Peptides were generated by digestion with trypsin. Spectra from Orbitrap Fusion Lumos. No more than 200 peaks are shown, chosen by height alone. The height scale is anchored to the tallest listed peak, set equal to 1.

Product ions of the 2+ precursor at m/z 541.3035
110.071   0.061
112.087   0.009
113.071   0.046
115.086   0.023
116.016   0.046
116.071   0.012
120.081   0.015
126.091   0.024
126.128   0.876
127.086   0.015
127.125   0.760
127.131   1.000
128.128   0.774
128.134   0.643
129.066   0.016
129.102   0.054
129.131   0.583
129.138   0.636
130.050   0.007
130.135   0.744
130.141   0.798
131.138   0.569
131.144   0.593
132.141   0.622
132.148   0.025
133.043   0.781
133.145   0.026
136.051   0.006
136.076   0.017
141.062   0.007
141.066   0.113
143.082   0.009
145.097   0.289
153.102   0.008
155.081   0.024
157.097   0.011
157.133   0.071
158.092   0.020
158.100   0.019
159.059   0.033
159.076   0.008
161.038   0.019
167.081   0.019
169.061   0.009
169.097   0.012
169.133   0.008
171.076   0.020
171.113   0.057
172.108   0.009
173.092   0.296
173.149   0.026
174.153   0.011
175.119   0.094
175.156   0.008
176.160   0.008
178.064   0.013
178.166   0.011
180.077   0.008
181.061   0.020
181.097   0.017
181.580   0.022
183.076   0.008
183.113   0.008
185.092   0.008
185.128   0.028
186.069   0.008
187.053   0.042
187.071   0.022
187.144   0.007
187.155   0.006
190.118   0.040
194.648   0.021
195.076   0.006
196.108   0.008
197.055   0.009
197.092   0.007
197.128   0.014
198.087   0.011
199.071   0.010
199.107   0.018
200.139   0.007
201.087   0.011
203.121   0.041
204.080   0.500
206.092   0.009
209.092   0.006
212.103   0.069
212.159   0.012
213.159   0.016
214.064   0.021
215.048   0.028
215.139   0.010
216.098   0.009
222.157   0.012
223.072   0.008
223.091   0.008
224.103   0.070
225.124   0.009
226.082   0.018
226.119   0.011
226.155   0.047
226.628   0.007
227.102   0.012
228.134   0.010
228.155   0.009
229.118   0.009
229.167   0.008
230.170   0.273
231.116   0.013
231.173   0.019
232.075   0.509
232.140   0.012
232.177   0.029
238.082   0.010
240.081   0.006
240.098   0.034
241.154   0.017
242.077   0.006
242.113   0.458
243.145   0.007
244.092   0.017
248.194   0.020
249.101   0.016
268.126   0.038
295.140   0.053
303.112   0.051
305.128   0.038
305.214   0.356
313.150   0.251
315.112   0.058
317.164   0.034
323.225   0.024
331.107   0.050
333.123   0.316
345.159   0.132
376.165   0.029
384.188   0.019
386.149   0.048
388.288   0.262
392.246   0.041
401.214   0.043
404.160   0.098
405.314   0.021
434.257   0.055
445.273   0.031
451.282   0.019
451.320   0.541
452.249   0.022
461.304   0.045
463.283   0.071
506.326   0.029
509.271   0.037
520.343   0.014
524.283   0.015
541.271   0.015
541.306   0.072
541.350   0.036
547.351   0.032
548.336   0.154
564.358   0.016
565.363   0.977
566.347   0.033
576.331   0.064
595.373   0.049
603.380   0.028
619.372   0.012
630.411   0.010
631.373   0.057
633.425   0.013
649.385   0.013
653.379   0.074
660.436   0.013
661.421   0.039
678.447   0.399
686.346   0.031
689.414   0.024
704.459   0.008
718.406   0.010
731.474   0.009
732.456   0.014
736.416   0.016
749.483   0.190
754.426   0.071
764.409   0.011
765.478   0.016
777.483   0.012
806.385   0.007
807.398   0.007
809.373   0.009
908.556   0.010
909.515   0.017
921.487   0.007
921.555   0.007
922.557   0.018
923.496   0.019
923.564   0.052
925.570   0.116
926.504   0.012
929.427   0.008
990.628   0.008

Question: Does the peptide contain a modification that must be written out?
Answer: Yes: carbamidomethylation on C3 and a TMTpro tag on K7.

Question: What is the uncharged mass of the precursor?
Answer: The value is 1080.592 Da, the product of (m/z − 1.00728) and 2.

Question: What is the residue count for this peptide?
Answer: Its length is 7 residues.

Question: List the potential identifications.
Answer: {"TAC[Carbamidomethyl]AINK[TMTpro]": "very high"}

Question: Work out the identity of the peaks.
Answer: 127.131 (reporter ion); 565.363 (y2); 126.128 (reporter ion); 130.141 (reporter ion); 133.043 (imm(C(cam))); 128.128 (reporter ion); 127.125 (reporter ion); 130.135 (reporter ion); 128.134 (reporter ion); 129.138 (reporter ion); 132.141 (reporter ion); 131.144 (reporter ion); 129.131 (reporter ion); 131.138 (reporter ion); 451.320 (y1); 678.447 (y3); 305.214 (cleaved tag); 333.123 (b3); 173.092 (b2); 145.097 (a2); 749.483 (y4); 548.336 (y2-NH3); 345.159 (internal-C[Carbamidomethyl]AI); 404.160 (b4); 541.306 (p^2); 315.112 (b3-H2O); 303.112 (internal-AC[Carbamidomethyl]A); 386.149 (b4-H2O); 661.421 (y3-NH3); 305.128 (a3); 547.351 (y2-H2O); 376.165 (a4); 133.145 (reporter ion); 132.148 (reporter ion); 155.081 (b2-H2O); 909.515 (y5); 732.456 (y4-NH3); 660.436 (y3-H2O); 731.474 (y4-H2O)

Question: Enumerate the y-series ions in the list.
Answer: y1, y2, y3, y4 and y5.

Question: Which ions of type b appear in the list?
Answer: b2, b3 and b4.